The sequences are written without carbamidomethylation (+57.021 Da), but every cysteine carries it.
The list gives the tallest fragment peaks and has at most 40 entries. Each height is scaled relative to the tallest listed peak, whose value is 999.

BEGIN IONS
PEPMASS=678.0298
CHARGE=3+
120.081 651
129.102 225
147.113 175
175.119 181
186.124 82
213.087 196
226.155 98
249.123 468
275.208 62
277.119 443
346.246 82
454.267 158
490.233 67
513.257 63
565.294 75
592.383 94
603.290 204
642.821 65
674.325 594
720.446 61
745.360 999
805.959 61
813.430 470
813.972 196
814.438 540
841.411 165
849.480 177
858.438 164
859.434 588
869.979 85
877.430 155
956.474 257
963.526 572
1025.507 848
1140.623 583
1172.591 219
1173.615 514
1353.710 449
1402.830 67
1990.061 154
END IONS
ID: FEEPKLDPINEQFVAKK - 99%
Chemical formula: C94H146N22O28
Calculated monoisotopic mass: 2031.0677 Da
Precursor error: -0.1 ppm
Explained intensity: 34%
From protein: ATP synthase-coupling factor 6, mitochondrial-like (LOC113506716, A0A7E5WWW9)
Location: 122-138
Precursor neutral mass: 2031.068 Da
Peak labels: imm(F) 120.081 | y8 963.526 | a2 249.123 | b2 277.119 | b8 956.474 | y1-H2O 129.102 | y14 2+ 813.972 | y7 849.480 | y1 147.113 | b7-H2O 841.411 | int PKLD 454.267 | y5 592.383 | y15-NH3 2+ 869.979 | y3 346.246 | y2 275.208 | y6 720.446

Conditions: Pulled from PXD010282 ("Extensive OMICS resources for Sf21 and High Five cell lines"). Organisms in this study: Spodoptera frugiperda and Trichoplusia ni. Peptides were generated by digestion with trypsin. Note that fragments of known charge are reported as if singly charged.